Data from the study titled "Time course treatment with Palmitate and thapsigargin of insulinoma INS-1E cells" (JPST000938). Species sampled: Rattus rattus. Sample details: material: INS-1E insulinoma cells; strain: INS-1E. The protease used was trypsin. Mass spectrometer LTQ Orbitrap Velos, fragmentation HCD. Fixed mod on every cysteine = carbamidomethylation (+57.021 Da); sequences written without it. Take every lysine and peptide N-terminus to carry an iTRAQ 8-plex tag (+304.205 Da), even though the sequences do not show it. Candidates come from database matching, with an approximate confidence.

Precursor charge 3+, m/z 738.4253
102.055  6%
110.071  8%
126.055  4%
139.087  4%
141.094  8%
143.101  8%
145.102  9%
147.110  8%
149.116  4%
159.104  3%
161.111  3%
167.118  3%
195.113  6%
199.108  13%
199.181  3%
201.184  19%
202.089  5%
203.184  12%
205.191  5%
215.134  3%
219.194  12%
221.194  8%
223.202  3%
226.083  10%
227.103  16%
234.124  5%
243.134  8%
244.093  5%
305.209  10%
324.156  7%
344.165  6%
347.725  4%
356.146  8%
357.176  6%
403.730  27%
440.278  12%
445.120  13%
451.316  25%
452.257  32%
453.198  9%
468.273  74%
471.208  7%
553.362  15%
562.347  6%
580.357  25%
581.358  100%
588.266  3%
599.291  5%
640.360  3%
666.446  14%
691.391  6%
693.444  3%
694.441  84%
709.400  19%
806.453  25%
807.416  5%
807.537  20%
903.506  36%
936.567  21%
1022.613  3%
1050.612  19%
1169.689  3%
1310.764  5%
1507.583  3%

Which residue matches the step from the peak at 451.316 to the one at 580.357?
It works out to 129.041, which fits glutamate (E) (residue mass 129.043).

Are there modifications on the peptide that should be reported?
No, none.

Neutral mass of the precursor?
2212.254 Da, calculated as (m/z − 1.00728) × 3.

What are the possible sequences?
YLIIENFIPPEEK
Confidence: 0.99

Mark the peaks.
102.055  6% E immonium
110.071  8% unknown
126.055  4% unknown
139.087  4% unknown
141.094  8% unknown
143.101  8% unknown
145.102  9% unknown
147.110  8% unknown
149.116  4% unknown
159.104  3% unknown
161.111  3% unknown
167.118  3% int(PP-CO)
195.113  6% int(PP)
199.108  13% int(PE-CO)
199.181  3% unknown
201.184  19% unknown
202.089  5% unknown
203.184  12% unknown
205.191  5% unknown
215.134  3% int(IE-CO)
219.194  12% unknown
221.194  8% unknown
223.202  3% unknown
226.083  10% int(EN-H2O)
227.103  16% int(PE)
234.124  5% unknown
243.134  8% int(IE)
244.093  5% int(EN)
305.209  10% whole tag
324.156  7% int(PPE)
344.165  6% unknown
347.725  4% unknown
356.146  8% int(PEE)
357.176  6% int(IEN)
403.730  27% y4^2+
440.278  12% a1
445.120  13% unknown
451.316  25% y1
452.257  32% y5^2+
453.198  9% int(PPEE)
468.273  74% b1
471.208  7% unknown
553.362  15% a2
562.347  6% y2-H2O
580.357  25% y2
581.358  100% b2
588.266  3% unknown
599.291  5% unknown
640.360  3% unknown
666.446  14% a3
691.391  6% y3-H2O
693.444  3% unknown
694.441  84% b3
709.400  19% y3
806.453  25% y4
807.416  5% unknown
807.537  20% unknown
903.506  36% y5
936.567  21% b5
1022.613  3% a6
1050.612  19% b6
1169.689  3% unknown
1310.764  5% b8
1507.583  3% unknown

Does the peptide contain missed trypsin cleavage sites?
Zero.